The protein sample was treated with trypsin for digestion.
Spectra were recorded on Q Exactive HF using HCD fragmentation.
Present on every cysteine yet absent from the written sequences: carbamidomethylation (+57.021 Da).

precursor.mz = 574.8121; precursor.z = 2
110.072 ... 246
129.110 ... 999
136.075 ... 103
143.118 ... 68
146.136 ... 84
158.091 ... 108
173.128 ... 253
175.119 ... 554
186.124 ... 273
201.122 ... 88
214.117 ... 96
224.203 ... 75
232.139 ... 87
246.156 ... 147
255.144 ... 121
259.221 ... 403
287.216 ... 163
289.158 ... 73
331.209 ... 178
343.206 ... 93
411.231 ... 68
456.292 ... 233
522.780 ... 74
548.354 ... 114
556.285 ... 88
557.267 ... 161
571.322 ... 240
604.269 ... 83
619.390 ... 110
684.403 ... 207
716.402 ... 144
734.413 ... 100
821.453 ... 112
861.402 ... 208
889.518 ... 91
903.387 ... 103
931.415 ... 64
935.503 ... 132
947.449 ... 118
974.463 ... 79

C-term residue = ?
The residue is arginine (R).

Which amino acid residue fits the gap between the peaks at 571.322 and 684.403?
The peaks are 113.081 apart, matching leucine or isoleucine (L/I) with residue mass 113.084.

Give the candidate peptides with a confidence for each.
NVNHLDIAPR
Confidence: secure

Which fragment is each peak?
H immonium at 110.072 | y1-NH3 at 158.091 | y1 at 175.119 | a2 at 186.124 | b2 at 214.117 | y2-NH3 at 255.144 | y3 at 343.206 | y7++ at 411.231 | y4 at 456.292 | y5 at 571.322 | y6 at 684.403 | y7 at 821.453 | y8 at 935.503